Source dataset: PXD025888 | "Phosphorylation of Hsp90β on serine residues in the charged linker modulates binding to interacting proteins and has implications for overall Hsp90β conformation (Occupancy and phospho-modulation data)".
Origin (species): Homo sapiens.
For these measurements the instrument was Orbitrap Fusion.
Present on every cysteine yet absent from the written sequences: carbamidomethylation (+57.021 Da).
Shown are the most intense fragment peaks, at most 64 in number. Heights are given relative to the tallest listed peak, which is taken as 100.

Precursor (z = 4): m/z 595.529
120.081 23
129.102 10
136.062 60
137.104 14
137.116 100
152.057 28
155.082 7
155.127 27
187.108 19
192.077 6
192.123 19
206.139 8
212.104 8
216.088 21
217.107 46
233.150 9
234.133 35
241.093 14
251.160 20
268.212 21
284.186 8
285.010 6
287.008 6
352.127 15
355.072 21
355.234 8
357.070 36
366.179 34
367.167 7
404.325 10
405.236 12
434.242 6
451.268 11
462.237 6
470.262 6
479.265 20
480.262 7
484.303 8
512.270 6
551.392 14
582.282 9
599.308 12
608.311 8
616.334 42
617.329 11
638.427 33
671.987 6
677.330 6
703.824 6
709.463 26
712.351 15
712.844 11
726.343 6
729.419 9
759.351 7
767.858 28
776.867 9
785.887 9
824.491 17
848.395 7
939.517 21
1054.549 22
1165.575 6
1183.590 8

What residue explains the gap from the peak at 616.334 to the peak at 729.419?
The gap comes to 113.085. The residue that fits is leucine or isoleucine (L/I), residue mass 113.084.

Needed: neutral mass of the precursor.
2378.087 Da, the result of (m/z minus 1.00728) times 4.

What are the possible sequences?
NK(+8.01)PGPNIES(+79.97)GNEDDDASFK(+8.01)IK(+8.01)
ID confidence: 99%

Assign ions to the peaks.
immonium F: 120.081
y1-H2O: 137.116
y1: 155.127
b2-H2O: 233.150
b2-NH3: 234.133
b2: 251.160
y2: 268.212
y6++: 355.234
int. PGPN: 366.179
y3: 404.325
b4: 405.236
y8++: 470.262
int. PGPNI: 479.265
int. PGPNI iso1: 480.262
int. SFK(+8.01)I: 484.303
y4: 551.392
b6-NH3: 599.308
int. PGPNIE: 608.311
b6: 616.334
b6 iso1: 617.329
y5: 638.427
y6: 709.463
b7: 729.419
y14-H3PO4++: 776.867
y7: 824.491
y8: 939.517
y9: 1054.549
y10-H2O: 1165.575
y10: 1183.590

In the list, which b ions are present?
b2, b4, b6 and b7.